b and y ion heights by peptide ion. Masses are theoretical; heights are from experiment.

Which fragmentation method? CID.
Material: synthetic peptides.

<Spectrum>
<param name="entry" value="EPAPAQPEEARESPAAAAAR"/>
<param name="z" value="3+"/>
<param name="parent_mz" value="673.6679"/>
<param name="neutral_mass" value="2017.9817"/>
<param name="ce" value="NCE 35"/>
<mz_array>227.103 230.137 246.156 298.140 314.182 317.193 388.230 395.193 459.267 466.230 500.270 530.305 535.789 588.786 594.288 600.310 627.357 653.307 664.831 691.341 696.823 713.358 714.389 745.350 777.387 812.906 816.387 820.384 843.432 851.905 861.432 896.950 922.942 949.426 999.533 1020.463 1070.570 1176.564 1199.613</mz_array>
<intensity_array>16 1 6 28 40 17 15 13 25 23 16 42 49 41 7 48 114 22 232 5 3 999 131 4 188 37 6 5 15 6 99 78 16 11 1 3 4 1 6</intensity_array>
<ion>"b2" "y5^2" "y2" "b3" "y7^2" "y3" "y4" "b4" "y5" "b5" "y10^2" "y6" "y11^2" "b11^2" "b6" "y12^2" "y7" "b12^2" "y13^2" "b7" "b13^2" "y14^2" "y8" "b14^2" "y15^2" "y16^2" "b16^2" "b8" "y9" "b17^2" "y17^2" "y18^2" "b19^2" "b9" "y10" "b10" "y11" "b11" "y12"</ion>
</Spectrum>

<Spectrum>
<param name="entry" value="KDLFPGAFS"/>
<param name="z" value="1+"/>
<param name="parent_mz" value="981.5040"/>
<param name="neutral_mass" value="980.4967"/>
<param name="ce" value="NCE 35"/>
<mz_array>324.155 357.213 381.177 478.230 504.282 601.334 625.298 658.356 729.393 738.382 853.409 876.461</mz_array>
<intensity_array>4 9 6 999 262 57 220 45 481 27 10 995</intensity_array>
<ion>"y3" "b3" "y4" "y5" "b4" "b5" "y6" "b6" "b7" "y7" "y8" "b8"</ion>
</Spectrum>

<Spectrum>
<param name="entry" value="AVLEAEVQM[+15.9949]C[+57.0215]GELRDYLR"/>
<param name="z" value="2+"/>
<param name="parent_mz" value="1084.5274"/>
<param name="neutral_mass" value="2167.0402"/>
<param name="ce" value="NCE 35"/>
<mz_array>413.239 451.266 484.277 566.293 591.290 613.319 664.808 712.388 722.394 778.371 801.884 835.478 840.446 878.411 940.930 942.933 987.482 999.475 1021.543 1049.009 1147.512 1181.573 1204.534 1328.609 1333.576 1456.667 1555.736 1602.761 1717.788 1755.815 1993.936</mz_array>
<intensity_array>44 999 4 142 4 84 11 62 32 373 67 512 182 491 33 65 82 108 182 179 96 37 69 35 145 43 25 134 712 7 141</intensity_array>
<ion>"b4" "y3" "b5" "y4" "y9^2" "b6" "y10^2" "b7" "y5" "y12^2" "b14^2" "y6" "b8" "y14^2" "b16^2" "y15^2" "b9" "y16^2" "y8" "y17^2" "b10" "y9" "b11" "y10" "b12" "y11" "y12" "b14" "b15" "y14" "b17"</ion>
</Spectrum>

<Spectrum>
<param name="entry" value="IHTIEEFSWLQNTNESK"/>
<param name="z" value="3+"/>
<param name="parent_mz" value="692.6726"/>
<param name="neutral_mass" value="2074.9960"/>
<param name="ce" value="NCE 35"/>
<mz_array>233.145 234.145 239.119 251.150 289.643 352.198 362.187 363.187 410.693 435.721 465.282 467.235 477.230 479.237 560.275 572.277 578.278 594.325 603.791 628.819 677.325 692.848 723.367 741.847 749.870 800.394 806.368 820.380 857.415 870.436 913.434 921.936 933.464 957.468 965.453 981.963 1119.543 1143.547 1206.575 1256.631 1384.690 1498.733 1599.780</mz_array>
<intensity_array>2 139 1 32 2 14 7 69 115 25 21 179 208 71 211 412 267 59 69 889 76 1 73 60 229 214 14 999 134 152 257 531 344 282 174 26 53 261 17 100 12 1 3</intensity_array>
<ion>"b4^2" "y2" "y4^2" "b2" "y5^2" "b3" "b6^2" "y3" "y7^2" "b7^2" "b4" "y8^2" "y4" "b8^2" "y9^2" "b9^2" "y5" "b5" "y10^2" "b10^2" "y11^2" "b11^2" "b6" "y12^2" "b12^2" "b13^2" "y13^2" "y7" "b14^2" "b7" "y15^2" "b15^2" "y8" "b8" "b16^2" "y16^2" "y9" "b9" "y10" "b10" "b11" "b12" "b13"</ion>
</Spectrum>

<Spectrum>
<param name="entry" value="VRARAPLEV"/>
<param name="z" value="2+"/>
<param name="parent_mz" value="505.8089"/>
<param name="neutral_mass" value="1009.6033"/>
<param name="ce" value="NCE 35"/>
<mz_array>242.161 247.129 256.177 277.680 326.206 327.214 360.213 378.224 382.748 447.269 456.275 483.315 528.303 554.352 651.405 684.404 755.441 764.489 893.532 911.542</mz_array>
<intensity_array>12 8 17 7 7 6 51 1 45 199 999 26 16 16 1 8 75 3 1 1</intensity_array>
<ion>"b4^2" "y2" "b2" "b5^2" "b6^2" "b3" "y3" "y7^2" "b7^2" "b8^2" "y8^2" "b4" "y5" "b5" "b6" "y6" "y7" "b7" "b8" "y8"</ion>
</Spectrum>

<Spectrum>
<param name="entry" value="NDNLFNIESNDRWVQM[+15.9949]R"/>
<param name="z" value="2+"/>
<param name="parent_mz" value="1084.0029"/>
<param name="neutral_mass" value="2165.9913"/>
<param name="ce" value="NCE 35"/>
<mz_array>322.154 344.120 450.213 457.204 549.281 560.769 604.273 604.285 668.807 718.315 725.349 735.361 782.370 831.400 855.904 859.400 891.462 996.947 1006.489 1026.981 1047.474 1120.532 1161.517 1207.564 1276.544 1336.606 1432.645 1449.690 1563.733 1618.724 1710.802 1717.793 1845.851 1992.887</mz_array>
<intensity_array>22 22 23 71 70 13 252 252 46 59 48 231 78 161 78 11 999 41 19 79 83 18 41 317 531 30 148 29 17 50 5 170 47 100</intensity_array>
<ion>"y2" "b3" "y3" "b4" "y4" "y8^2" "b5" "y9^2" "y10^2" "b6" "y11^2" "y5" "y12^2" "b7" "y13^2" "b14^2" "y6" "b16^2" "y7" "y16^2" "b9" "y8" "b10" "y9" "b11" "y10" "b12" "y11" "y12" "b13" "y13" "b14" "b15" "b16"</ion>
</Spectrum>

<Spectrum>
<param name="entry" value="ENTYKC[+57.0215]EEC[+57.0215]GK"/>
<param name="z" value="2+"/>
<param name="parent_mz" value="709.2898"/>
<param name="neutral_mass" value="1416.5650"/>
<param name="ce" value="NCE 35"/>
<mz_array>244.093 345.140 364.165 398.668 455.691 463.190 493.208 508.204 537.223 587.747 622.250 636.237 636.299 644.768 782.281 796.329 910.376 925.372 1054.415 1073.439 1174.487 1271.467 1288.530</mz_array>
<intensity_array>85 44 499 44 120 37 183 171 165 681 196 298 298 999 914 133 959 72 377 325 165 241 89</intensity_array>
<ion>"b2" "b3" "y3" "b6^2" "y7^2" "b7^2" "y4" "b4" "y8^2" "y9^2" "y5" "b10^2" "b5" "y10^2" "y6" "b6" "y7" "b7" "b8" "y8" "y9" "b10" "y10"</ion>
</Spectrum>

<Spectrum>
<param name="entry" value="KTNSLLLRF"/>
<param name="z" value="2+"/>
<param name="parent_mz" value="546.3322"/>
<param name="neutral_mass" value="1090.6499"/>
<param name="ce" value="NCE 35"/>
<mz_array>166.086 216.116 230.150 322.187 329.200 331.223 344.193 374.739 431.225 431.761 435.271 463.793 482.285 548.355 657.393 661.440 748.472 770.477 862.515 926.578 963.562</mz_array>
<intensity_array>61 16 59 134 5 3 28 15 35 20 163 715 65 5 62 251 262 79 639 59 999</intensity_array>
<ion>"y1" "b4^2" "b2" "y2" "b6^2" "y5^2" "b3" "y6^2" "b4" "y7^2" "y3" "b8^2" "y8^2" "y4" "b6" "y5" "y6" "b7" "y7" "b8" "y8"</ion>
</Spectrum>